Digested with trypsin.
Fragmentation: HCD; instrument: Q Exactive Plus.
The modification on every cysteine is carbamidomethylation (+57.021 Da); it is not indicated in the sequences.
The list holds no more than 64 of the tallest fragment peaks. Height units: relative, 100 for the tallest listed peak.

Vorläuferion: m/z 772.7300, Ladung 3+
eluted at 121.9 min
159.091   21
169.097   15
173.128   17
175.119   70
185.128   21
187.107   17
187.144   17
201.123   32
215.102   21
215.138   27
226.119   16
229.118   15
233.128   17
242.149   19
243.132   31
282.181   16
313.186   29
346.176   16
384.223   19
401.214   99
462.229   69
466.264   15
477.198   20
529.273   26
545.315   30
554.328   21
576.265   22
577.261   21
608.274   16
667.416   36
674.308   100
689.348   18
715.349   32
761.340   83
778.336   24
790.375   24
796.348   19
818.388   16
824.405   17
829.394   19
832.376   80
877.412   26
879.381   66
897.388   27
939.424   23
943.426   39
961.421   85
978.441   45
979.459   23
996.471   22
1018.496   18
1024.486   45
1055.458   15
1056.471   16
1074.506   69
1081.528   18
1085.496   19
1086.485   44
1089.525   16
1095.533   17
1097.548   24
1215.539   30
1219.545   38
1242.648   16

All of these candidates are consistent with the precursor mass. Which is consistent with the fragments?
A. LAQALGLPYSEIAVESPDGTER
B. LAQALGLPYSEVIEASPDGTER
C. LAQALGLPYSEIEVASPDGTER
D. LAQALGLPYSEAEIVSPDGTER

Answer: B
The b and y ion matches total 10 for A, 13 for B, 11 for C and 10 for D.

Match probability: 0.99
Explained peaks:
175.119	y1
185.128	b2
242.149	int ALG
313.186	b3
384.223	b4
462.229	y4
477.198	int PYSE
554.328	b6
576.265	int PYSEV
577.261	y5
667.416	b7
674.308	y6
689.348	int PYSEVI
761.340	y7
832.376	y8
961.421	y9
1074.506	y10